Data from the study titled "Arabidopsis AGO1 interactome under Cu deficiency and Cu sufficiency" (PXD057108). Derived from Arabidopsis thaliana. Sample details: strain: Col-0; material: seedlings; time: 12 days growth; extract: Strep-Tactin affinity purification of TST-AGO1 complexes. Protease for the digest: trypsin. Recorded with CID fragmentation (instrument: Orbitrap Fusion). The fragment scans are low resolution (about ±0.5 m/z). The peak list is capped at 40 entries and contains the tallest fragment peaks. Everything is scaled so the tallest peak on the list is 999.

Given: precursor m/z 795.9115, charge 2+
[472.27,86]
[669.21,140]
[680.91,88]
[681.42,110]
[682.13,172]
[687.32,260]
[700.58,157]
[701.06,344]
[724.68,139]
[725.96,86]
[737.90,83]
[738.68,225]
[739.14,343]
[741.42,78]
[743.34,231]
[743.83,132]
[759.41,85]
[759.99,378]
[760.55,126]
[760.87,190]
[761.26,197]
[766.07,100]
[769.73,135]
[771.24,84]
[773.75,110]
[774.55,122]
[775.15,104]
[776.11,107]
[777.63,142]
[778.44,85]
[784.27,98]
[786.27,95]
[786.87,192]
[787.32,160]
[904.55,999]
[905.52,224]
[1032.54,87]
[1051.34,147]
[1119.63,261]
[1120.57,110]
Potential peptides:
#1 EASALSQPATFAQAAK (90%)
Modifications: none | Error: +2.2 ppm | Matched intensity: 33% | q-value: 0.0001 | Observed mass: 1589.808 Da | Order taken from the database: E1-L5, A9-K16
Labelled peaks: 472.27 -> b5, 687.32 -> b7, 784.27 -> b8, 786.87 -> parent-H2O++, 904.55 -> y9, 905.52 -> y9 isotope, 1032.54 -> y10, 1119.63 -> y11, 1120.57 -> y11 isotope